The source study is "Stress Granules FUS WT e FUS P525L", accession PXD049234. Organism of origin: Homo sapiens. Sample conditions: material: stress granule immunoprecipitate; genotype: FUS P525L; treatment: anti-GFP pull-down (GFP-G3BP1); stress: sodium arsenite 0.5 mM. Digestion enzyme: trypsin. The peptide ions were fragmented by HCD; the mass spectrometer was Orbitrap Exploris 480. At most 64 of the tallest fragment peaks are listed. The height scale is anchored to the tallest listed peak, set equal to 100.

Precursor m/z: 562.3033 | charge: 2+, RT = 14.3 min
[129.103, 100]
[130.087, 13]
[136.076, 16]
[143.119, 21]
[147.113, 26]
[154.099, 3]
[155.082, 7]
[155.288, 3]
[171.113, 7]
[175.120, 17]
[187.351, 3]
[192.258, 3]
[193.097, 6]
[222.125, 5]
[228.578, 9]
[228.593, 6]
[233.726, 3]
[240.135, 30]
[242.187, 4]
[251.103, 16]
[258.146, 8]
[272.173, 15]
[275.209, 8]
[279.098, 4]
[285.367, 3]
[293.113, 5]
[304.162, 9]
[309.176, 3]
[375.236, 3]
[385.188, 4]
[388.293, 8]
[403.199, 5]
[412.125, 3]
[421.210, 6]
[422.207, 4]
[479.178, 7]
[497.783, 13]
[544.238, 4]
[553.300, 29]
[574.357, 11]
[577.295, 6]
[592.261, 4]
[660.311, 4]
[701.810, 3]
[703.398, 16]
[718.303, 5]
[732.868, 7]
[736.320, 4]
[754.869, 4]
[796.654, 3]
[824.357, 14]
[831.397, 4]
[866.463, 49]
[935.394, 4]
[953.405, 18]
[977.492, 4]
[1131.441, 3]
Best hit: EKYEADLKK
Chance of being right: 0.99
Modifications: none; Calculated mass: 1122.5921 Da; Mass error: -0.0 ppm; Bond coverage: 7 of 8; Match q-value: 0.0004; Organism: Homo sapiens; Order not shown by the fragments: A5-D6
Explained peaks: 129.103 [y1-18], 130.087 [y1-17], 136.076 [Y immonium], 147.113 [y1], 240.135 [b2-18], 242.187 [internal LK], 258.146 [b2], 275.209 [y2], 293.113 [internal YE], 388.293 [y3], 403.199 [b3-18], 421.210 [b3], 479.178 [internal YEAD], 497.783 [y8^2], 553.300 [p-18^2], 574.357 [y5], 703.398 [y6], 718.303 [b6-18], 736.320 [b6], 831.397 [b7-18], 866.463 [y7], 977.492 [b8]